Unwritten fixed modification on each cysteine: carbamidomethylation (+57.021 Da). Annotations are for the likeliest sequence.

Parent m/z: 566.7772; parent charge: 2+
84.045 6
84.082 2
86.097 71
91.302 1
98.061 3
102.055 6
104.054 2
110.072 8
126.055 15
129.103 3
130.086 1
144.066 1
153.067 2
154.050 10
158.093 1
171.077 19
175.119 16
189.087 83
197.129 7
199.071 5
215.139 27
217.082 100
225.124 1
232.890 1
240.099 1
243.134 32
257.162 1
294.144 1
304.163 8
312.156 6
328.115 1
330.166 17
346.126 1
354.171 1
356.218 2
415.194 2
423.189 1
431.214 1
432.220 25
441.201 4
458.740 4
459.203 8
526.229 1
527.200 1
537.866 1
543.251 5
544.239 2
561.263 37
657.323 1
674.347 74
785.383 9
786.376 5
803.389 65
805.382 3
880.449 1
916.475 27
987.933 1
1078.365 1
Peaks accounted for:
84.045 immonium E-H2O
86.097 immonium L/I
102.055 immonium E
158.093 y1-NH3
175.119 y1
189.087 a2
199.071 b2-H2O
215.139 int(EI-CO)
217.082 b2
225.124 int(EI-H2O)
243.134 int(EI)
304.163 y2
312.156 b3-H2O
330.166 b3
356.218 int(IEL)
415.194 y3-NH3
432.220 y3
441.201 b4-H2O
458.740 y7^2+
543.251 y4-H2O
544.239 y4-NH3
561.263 y4
657.323 y5-NH3
674.347 y5
785.383 y6-H2O
803.389 y6
916.475 y7
Best candidate: SEIELEQER
How sure: high, 99%
Next best: none
Precursor error: -0.8 ppm; Cleavages seen: 7 of 8

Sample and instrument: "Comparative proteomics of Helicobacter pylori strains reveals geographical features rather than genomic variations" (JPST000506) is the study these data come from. Experimental condition: organism: Helicobacter pylori. The peptides result from digestion with trypsin.